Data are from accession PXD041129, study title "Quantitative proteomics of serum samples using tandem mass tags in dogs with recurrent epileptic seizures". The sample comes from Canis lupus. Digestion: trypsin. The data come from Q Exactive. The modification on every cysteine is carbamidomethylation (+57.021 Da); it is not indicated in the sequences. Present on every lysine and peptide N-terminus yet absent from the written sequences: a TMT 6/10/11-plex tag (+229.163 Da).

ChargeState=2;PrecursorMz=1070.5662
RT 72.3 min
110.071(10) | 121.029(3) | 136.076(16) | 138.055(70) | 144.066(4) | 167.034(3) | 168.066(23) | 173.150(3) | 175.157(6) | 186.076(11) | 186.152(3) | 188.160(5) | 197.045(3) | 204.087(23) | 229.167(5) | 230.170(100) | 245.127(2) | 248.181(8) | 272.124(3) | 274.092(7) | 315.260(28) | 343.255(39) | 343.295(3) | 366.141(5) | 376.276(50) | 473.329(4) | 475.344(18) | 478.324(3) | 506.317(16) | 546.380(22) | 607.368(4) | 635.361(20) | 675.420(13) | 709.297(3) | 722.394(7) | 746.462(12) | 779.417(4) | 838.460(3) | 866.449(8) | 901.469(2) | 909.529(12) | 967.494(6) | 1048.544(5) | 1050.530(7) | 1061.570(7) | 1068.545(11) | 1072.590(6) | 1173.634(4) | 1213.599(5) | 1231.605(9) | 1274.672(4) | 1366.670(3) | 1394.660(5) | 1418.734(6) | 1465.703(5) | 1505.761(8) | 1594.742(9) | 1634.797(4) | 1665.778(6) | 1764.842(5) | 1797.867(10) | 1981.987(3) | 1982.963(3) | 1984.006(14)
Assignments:
mz,ion
376.276,y1 +K
475.344,y2 +V
546.380,y3 +A
675.420,y4 +E
746.462,y5 +A
909.529,y6 +Y
1072.590,y7 +Y
1173.634,y8 +T
1274.672,y9 +T
1418.734,y11 +GS
1505.761,y12 +S
1634.797,y13 +E
1797.867,y14 +Y
343.255,b1 +I
506.317,b2 +Y
635.361,b3 +E
722.394,b4 +S
779.417,b5 +G
866.449,b6 +S
967.494,b7 +T
1068.545,b8 +T
1231.605,b9 +Y
1394.660,b10 +Y
1465.703,b11 +A
1594.742,b12 +E
1665.778,b13 +A
1764.842,b14 +V
1050.530,b8-H2O
1213.599,b9-H2O
315.260,a1
478.324,a2
607.368,a3
1366.670,a10
1061.570,precursor-H2O^2
272.124,int(AEA)
136.076,imm Y
230.170,cleaved tag
ID: IYESGSTTYYAEAVK
Estimated probability: 99%
Mods: only the fixed ones
Calculated monoisotopic mass: 2139.1141 Da
Share of listed intensity explained: 68%
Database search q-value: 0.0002
Observed mass: 2139.118 Da